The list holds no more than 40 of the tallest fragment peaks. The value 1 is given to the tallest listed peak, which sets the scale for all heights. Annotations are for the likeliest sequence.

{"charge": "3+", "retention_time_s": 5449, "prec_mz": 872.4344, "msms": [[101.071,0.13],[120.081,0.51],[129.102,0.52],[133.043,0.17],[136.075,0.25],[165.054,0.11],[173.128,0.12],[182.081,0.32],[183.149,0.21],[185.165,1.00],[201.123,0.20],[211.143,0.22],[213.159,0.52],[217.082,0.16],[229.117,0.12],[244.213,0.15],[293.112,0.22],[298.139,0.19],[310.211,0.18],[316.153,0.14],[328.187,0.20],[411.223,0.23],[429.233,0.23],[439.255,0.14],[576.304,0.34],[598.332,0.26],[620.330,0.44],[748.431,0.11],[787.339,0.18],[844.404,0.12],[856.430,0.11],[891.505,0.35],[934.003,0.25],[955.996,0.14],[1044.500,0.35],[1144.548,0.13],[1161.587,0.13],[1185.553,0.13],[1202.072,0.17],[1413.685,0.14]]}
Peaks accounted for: 182.08 y1; 620.33 y5; 856.43 y14++; 1044.50 y18++; 1144.55 y20++; 1202.07 y21++; 213.16 b2; 328.19 b3; 429.23 b4; 293.11 y2-H2O; 411.22 b4-H2O; 185.17 a2; 173.13 int. TV-CO; 183.15 int. PI-CO; 201.12 int. TV; 211.14 int. PI; 217.08 int. DT; 229.12 int. VE; 298.14 int. VDT-H2O; 310.21 int. PIV; 316.15 int. VDT; 439.26 int. PIVE; 101.07 immonium Q; 120.08 immonium F; 136.08 immonium Y
Hits:
1) IVDTVGFGDQINKDDSYKPIVEY (90%)
Modified residues: none
Elemental formula: C118H179N27O40
Monoisotopic mass: 2614.2803 Da
Precursor mass error: +0.4 ppm
Matched intensity: 68%
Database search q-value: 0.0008
Source protein: Septin-11 (SEPTIN11, Q9NVA2)
Position in protein: 98-120
Order taken from the database: I1-V2, G6-D9, Q10-K18, P19-E22

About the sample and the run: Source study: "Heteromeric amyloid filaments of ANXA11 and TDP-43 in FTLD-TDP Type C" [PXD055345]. Species sampled: Homo sapiens. Conditions of this sample: material: prefrontal cortex, sarkosyl-insoluble filament extract; clinical group: FTLD-TDP type C; extract: sarkosyl-insoluble, chymotrypsin digest; fraction: 4. The sample was digested using chymotrypsin. Instrument and fragmentation method: Q Exactive Plus, HCD.